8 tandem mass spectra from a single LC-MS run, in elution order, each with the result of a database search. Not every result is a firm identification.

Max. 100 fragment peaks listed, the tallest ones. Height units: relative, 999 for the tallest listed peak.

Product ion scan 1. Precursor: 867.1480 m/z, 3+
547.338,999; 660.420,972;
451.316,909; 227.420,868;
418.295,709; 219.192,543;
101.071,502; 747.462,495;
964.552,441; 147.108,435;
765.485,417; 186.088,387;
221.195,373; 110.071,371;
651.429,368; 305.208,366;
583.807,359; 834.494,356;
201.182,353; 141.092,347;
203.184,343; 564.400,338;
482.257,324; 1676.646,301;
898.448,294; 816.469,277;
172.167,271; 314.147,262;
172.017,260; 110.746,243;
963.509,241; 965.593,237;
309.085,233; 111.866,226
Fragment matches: 451.316 is y1 +K(+304.21); 564.400 is y2 +L; 651.429 is y3 +S; 418.295 is b1 +(+304.21)-L; 547.338 is b2 +E; 660.420 is b3 +L; 747.462 is y4-H2O; 816.469 is b5-H2O; 963.509 is b6-H2O; 186.088 is int. QG; 314.147 is int. QGQ; 101.071 is imm(Q)
Top hit: (+304.21)-LELSSM(+15.99)QGQVIQAQNSLK(+304.21) picked at isotope +1, probability 0.95
Cleavages seen: 6 of 17
Species: Capra hircus
Precursor neutral mass: 2598.422 Da (M+1 peak)

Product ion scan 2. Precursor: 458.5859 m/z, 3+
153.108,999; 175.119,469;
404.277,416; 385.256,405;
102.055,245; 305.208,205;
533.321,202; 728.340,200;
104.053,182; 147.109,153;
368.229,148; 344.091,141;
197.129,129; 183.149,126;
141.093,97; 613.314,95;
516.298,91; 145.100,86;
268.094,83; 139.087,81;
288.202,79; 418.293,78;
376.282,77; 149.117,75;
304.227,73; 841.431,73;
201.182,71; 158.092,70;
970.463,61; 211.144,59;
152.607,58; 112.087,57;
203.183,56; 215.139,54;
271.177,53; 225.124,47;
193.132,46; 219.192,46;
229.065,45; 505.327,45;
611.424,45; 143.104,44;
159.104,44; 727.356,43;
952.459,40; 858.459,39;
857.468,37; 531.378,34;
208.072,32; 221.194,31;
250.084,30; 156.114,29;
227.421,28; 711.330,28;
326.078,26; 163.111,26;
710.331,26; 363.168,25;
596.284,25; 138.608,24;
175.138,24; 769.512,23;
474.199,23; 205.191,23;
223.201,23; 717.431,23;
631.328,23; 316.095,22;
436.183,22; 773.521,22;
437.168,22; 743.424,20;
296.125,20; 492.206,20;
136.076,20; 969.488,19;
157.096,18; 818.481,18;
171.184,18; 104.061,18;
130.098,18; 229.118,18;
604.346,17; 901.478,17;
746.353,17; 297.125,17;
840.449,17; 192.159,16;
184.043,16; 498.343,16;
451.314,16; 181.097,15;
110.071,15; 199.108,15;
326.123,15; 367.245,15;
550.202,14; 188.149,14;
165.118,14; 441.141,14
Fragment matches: 175.119 is y1 +R; 288.202 is y2 +L; 385.256 is y3 +P; 193.132 is y3²⁺; 516.298 is y4 +M; 613.314 is y5 +N(-17.03); 728.340 is y6 +D; 841.431 is y7 +L; 970.463 is y8 +E; 404.277 is b1 +(+304.21)-V; 533.321 is b2 +E; 858.459 is b5 +LDN(-17.03); 158.092 is y1-NH3; 271.177 is y2-NH3; 367.245 is y3-H2O; 368.229 is y3-NH3; 596.284 is y5-NH3; 710.331 is y6-H2O; 952.459 is y8-H2O; 743.424 is b4-H2O; 840.449 is b5-H2O; 376.282 is a1; 505.327 is a2; 183.149 is int. PL-CO; 211.144 is int. PL; 229.065 is int. N(-17.03)M; 229.118 is int. LD; 344.091 is int. DN(-17.03)M; 441.141 is int. DN(-17.03)MP; 102.055 is imm(E); 104.053 is imm(M); 112.087 is imm(R-NH3)
Top hit: (+304.21)-VELDN(-17.03)MPLR, probability 0.75
Precursor neutral mass: 1372.736 Da

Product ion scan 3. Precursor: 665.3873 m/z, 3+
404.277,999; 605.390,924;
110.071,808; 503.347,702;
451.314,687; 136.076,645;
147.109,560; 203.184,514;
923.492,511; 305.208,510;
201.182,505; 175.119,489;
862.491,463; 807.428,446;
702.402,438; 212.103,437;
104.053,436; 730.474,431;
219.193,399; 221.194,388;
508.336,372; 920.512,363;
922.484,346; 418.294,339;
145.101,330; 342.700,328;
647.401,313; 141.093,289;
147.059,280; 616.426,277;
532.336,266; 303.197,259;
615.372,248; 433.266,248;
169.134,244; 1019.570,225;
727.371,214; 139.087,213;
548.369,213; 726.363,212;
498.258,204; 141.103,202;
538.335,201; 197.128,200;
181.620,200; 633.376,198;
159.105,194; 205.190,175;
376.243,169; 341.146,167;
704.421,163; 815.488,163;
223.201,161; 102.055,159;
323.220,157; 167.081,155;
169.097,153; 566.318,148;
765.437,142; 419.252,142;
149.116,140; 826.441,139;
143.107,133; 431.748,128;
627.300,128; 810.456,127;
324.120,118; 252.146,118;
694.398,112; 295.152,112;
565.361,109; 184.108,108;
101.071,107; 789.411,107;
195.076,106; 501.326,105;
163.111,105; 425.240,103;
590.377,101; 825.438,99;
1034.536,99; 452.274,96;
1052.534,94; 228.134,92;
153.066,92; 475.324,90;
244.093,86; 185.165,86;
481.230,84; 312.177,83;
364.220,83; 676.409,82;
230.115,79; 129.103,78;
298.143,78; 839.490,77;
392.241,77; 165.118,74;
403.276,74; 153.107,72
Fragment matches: 451.314 is y1 +K(+304.21); 565.361 is y2 +N; 694.398 is y3 +E; 765.437 is y4 +A; 862.491 is y5 +P; 431.748 is y5²⁺; 376.243 is b1 +(+304.21)-A; 433.266 is b2 +G; 532.336 is b3 +V; 633.376 is b4 +T; 807.428 is b5 +C(+71.04); 920.512 is b6 +I; 1019.570 is b7 +V; 615.372 is b4-H2O; 789.411 is b5-H2O; 605.390 is a4; 102.055 is imm(E)
Top hit: (+304.21)-AGVTC(+71.04)IVLPAENK(+304.21), probability 0.70
Precursor neutral mass: 1993.140 Da

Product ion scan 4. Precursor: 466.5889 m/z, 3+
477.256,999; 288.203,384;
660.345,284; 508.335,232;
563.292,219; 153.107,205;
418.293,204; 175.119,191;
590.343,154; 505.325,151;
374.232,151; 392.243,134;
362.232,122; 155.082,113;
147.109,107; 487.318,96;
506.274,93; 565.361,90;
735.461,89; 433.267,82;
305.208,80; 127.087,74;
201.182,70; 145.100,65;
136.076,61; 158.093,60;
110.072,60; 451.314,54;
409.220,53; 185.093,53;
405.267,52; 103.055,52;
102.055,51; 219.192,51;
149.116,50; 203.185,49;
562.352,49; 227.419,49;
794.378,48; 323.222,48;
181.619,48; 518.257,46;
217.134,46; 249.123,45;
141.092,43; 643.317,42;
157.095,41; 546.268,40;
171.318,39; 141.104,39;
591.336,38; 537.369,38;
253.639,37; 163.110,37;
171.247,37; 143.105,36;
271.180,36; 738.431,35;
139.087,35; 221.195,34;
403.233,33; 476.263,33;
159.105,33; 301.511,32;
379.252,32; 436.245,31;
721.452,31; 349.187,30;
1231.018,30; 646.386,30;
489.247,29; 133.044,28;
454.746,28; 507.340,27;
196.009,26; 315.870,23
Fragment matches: 175.119 is y1 +R; 409.220 is y3 +SF; 506.274 is y4 +P; 253.639 is y4²⁺; 563.292 is y5 +G; 660.345 is y6 +P; 518.257 is y9²⁺ +DIF; 362.232 is b1 +(+304.21)-G; 477.256 is b2 +D; 590.343 is b3 +I; 158.093 is y1-NH3; 489.247 is y4-NH3; 546.268 is y5-NH3; 643.317 is y6-NH3; 562.352 is a3
Top hit: (+304.21)-GDIFPGPSFR picked at isotope +1, probability 0.99
Cleavages seen: 8 of 9
Species: Capra hircus
Precursor neutral mass: 1396.745 Da (M+1 peak)

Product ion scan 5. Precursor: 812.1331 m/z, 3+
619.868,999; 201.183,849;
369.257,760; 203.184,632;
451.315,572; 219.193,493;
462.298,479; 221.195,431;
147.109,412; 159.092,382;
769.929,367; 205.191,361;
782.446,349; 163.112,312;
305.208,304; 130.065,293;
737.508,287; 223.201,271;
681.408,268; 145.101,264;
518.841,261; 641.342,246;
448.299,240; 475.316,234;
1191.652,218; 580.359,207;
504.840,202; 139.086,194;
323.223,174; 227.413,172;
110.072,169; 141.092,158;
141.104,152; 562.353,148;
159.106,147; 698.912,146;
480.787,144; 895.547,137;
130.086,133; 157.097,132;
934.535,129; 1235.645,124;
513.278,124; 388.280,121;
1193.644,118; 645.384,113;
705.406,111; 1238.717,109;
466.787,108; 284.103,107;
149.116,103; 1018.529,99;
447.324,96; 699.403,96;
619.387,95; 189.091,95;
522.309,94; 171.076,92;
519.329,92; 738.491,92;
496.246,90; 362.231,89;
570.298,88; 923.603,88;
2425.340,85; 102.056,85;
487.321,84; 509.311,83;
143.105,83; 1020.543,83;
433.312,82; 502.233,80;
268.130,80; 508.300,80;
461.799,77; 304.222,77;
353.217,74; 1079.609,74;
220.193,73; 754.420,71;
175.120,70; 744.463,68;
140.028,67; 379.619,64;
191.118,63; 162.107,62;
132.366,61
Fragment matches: 451.315 is y1 +K(+304.21); 580.359 is y2 +E; 681.408 is y3 +T; 782.446 is y4 +T; 895.547 is y5 +L; 737.508 is b1 +(+304.21)-K(+304.21); 369.257 is b1²⁺; 923.603 is b2 +W; 462.298 is b2²⁺; 518.841 is b3²⁺ +I; 562.353 is b4²⁺ +S; 1238.717 is b5 +D; 619.868 is b5²⁺; 769.929 is b7²⁺ +WN; 102.056 is imm(E); 159.092 is imm(W); 305.208 is tag ion
Top hit: (+304.21)-K(+304.21)WISDWNLTTEK(+304.21) picked at isotope +1, probability 0.99
Cleavages seen: 10 of 11
Species: Capra hircus
Precursor neutral mass: 2433.377 Da (M+1 peak)

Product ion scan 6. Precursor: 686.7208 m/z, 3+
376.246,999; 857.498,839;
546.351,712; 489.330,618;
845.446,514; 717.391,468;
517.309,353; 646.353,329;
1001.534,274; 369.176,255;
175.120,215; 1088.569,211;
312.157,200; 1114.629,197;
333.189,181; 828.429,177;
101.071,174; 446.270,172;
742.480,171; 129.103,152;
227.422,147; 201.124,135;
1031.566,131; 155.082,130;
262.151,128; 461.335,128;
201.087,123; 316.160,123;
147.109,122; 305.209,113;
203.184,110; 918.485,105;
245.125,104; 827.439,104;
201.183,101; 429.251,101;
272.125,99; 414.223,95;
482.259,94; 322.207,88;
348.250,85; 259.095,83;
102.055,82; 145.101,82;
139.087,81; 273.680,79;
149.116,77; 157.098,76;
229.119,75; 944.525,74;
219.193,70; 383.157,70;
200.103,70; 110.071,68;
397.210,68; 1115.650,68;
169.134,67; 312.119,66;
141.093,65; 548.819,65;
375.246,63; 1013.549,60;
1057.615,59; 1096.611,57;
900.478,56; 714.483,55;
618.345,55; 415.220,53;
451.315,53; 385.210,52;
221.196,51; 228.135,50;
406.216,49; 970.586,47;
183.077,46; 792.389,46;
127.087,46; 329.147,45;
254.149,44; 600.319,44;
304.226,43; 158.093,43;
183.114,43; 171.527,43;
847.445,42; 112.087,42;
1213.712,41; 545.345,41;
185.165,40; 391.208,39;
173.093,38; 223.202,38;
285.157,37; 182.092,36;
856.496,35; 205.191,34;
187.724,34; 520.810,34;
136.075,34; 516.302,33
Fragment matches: 175.120 is y1 +R; 262.151 is y2 +S; 333.189 is y3 +A; 446.270 is y4 +L; 517.309 is y5 +A; 646.353 is y6 +E; 717.391 is y7 +A; 845.446 is y8 +Q; 944.525 is y9 +V; 1001.534 is y10 +G; 1088.569 is y11 +S; 376.246 is b1 +(+304.21)-A; 489.330 is b2 +I; 546.351 is b3 +G; 742.480 is b5 +PV; 857.498 is b6 +D; 970.586 is b7 +L; 1057.615 is b8 +S; 1114.629 is b9 +G; 1213.712 is b10 +V; 158.093 is y1-NH3; 245.125 is y2-NH3; 316.160 is y3-NH3; 429.251 is y4-NH3; 827.439 is y8-H2O; 828.429 is y8-NH3; 414.223 is y8-H2O²⁺; 1096.611 is b9-H2O; 348.250 is a1; 461.335 is a2; 714.483 is a5; 127.087 is int. GP-CO; 129.103 is int. GV-CO; 155.082 is int. GP; 157.098 is int. GV; 173.093 is int. AE-CO; 183.077 is int. AE-H2O; 183.114 is int. LS-H2O; 200.103 is int. QA; 201.087 is int. AE; 201.124 is int. LS; 228.135 is int. VQ; 229.119 is int. DL; 254.149 is int. GPV; 272.125 is int. AEA; 285.157 is int. GVQ; 312.157 is int. PVD; 329.147 is int. QAE; 369.176 is int. GPVD; 385.210 is int. AEAL; 415.220 is int. VDLS; 101.071 is imm(Q); 102.055 is imm(E); 112.087 is imm(R-NH3)
Top hit: (+304.21)-AIGPVDLSGVQAEALASR, probability 0.99
Cleavages seen: 16 of 17
Precursor neutral mass: 2057.141 Da

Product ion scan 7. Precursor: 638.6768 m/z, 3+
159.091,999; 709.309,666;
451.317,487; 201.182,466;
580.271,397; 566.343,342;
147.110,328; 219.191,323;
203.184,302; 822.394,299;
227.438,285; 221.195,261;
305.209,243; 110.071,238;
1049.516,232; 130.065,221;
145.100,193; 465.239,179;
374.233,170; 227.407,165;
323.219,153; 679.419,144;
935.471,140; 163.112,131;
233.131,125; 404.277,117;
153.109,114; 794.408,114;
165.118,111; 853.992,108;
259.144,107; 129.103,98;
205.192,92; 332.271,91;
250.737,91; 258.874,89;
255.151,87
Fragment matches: 451.317 is y1 +K(+304.21); 566.343 is y2 +D; 679.419 is y3 +L; 465.239 is b1 +(+304.21)-C(+57.02); 580.271 is b2 +N(+0.98); 709.309 is b3 +E; 822.394 is b4 +I; 935.471 is b5 +I; 1049.516 is b6 +N; 159.091 is imm(W); 305.209 is tag ion
Top hit: (+304.21)-C(+57.02)N(+0.98)EIINWLDK(+304.21), probability 0.99
Cleavages seen: 9 of 9
Precursor neutral mass: 1913.009 Da

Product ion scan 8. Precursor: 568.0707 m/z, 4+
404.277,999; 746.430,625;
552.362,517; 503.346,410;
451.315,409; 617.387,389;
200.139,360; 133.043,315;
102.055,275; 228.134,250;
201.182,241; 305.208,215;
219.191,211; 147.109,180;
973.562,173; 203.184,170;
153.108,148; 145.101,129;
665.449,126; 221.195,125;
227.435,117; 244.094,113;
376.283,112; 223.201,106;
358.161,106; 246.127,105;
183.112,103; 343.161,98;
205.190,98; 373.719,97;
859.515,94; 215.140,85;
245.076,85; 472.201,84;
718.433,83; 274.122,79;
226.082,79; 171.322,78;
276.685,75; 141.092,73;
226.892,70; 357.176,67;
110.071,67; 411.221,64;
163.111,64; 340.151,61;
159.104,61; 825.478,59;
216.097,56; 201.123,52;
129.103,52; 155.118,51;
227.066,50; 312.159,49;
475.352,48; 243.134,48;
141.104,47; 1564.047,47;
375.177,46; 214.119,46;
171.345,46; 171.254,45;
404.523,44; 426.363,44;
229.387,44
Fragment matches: 451.315 is y1 +K(+304.21); 552.362 is y2 +T; 276.685 is y2²⁺; 665.449 is y3 +L; 825.478 is y4 +C(+57.02); 404.277 is b1 +(+304.21)-V; 503.346 is b2 +V; 617.387 is b3 +N; 746.430 is b4 +E; 859.515 is b5 +I; 973.562 is b6 +N; 376.283 is a1; 475.352 is a2; 718.433 is a4; 200.139 is int. IN-CO; 214.119 is int. VN; 227.066 is int. ED-H2O; 228.134 is int. IN; 243.134 is int. EI; 245.076 is int. ED; 246.127 is int. LC(+57.02)-CO; 274.122 is int. LC(+57.02); 340.151 is int. IED-H2O; 343.161 is int. VNE; 357.176 is int. NEI; 358.161 is int. IED; 472.201 is int. NIED; 102.055 is imm(E); 133.043 is imm(C(cam)); 305.208 is tag ion
Top hit: (+304.21)-VVNEINIEDLC(+57.02)LTK(+304.21) picked at isotope +1, probability 0.98
Cleavages seen: 10 of 13
Precursor neutral mass: 2268.254 Da (M+1 peak)

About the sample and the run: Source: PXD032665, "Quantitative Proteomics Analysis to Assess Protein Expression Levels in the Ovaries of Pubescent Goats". The sample was sourced from Capra hircus. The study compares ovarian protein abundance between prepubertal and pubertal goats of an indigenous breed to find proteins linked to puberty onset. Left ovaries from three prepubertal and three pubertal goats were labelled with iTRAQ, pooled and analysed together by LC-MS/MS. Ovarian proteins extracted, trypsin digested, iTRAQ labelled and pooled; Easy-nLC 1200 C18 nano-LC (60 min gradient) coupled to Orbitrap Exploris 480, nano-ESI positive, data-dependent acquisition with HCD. The proteins were cleaved with trypsin.